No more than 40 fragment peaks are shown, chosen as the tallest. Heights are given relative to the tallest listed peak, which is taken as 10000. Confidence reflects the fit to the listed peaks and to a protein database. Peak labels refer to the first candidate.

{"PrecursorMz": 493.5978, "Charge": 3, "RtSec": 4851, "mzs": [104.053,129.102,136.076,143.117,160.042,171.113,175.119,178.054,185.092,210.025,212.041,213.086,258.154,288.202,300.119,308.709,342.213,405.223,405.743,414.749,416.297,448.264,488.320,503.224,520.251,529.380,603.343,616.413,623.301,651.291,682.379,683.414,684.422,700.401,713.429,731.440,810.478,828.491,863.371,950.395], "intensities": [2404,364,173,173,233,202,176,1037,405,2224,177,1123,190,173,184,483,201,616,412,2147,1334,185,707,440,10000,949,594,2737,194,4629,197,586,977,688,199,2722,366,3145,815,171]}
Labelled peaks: 416.297 [y_3], 529.380 [y_4], 616.413 [y_5], 308.709 [y_5++], 731.440 [y_6], 828.491 [y_7], 414.749 [y_7++], 258.154 [b_2], 405.223 [b_3], 520.251 [b_4], 651.291 [b_5], 863.371 [b_7], 950.395 [b_8], 129.102 [y_1-H2O], 713.429 [y_6-H2O], 810.478 [y_7-H2O], 405.743 [y_7-H2O++], 503.224 [b_4-NH3], 185.092 [internal-PD-CO], 213.086 [internal-PD], 300.119 [internal-PDS], 104.053 [imm M]
Interpretation: RTFDMPDSLIRK
Estimated confidence: 0.99
Close rivals: none found
Mods: none
Molecular formula: C64H107N19O19S
Precursor mass error: +0.3 ppm
Share of listed intensity explained: 80%
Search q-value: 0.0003
Precursor neutral mass: 1477.772 Da

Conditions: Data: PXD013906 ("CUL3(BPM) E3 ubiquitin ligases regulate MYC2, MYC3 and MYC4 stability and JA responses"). In terms of species, the sample is from Arabidopsis thaliana. Conditions of this sample: material: seedlings; genotype: 35S:GFP-BPM6 overexpression; extract: co-immunoprecipitation. Proteolytic enzyme: trypsin. Source instrument: Q Exactive.